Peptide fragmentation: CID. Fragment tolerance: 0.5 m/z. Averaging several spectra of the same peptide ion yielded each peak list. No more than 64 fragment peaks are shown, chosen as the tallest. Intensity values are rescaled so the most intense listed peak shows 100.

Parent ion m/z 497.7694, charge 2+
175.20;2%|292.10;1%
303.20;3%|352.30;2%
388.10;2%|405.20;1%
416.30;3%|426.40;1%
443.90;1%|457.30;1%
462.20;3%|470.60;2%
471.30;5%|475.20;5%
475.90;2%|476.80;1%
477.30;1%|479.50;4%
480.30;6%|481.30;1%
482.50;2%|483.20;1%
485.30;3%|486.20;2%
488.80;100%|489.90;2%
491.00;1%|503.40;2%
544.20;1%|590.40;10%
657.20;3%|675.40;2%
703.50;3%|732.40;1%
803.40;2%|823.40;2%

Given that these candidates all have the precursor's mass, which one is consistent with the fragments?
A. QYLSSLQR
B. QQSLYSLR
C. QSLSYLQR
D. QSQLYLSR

Chosen: A (QYLSSLQR). Match counts for b and y ions: 9 for A, 2 for B, 3 for C and 2 for D.

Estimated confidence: 0.99
Annotated peaks:
- y1, 175.20
- y2, 303.20
- y3, 416.30
- b4-NH3, 475.20
- y4-H2O, 485.30
- prec-H2O^2+, 488.80
- y4, 503.40
- y5, 590.40
- y6, 703.50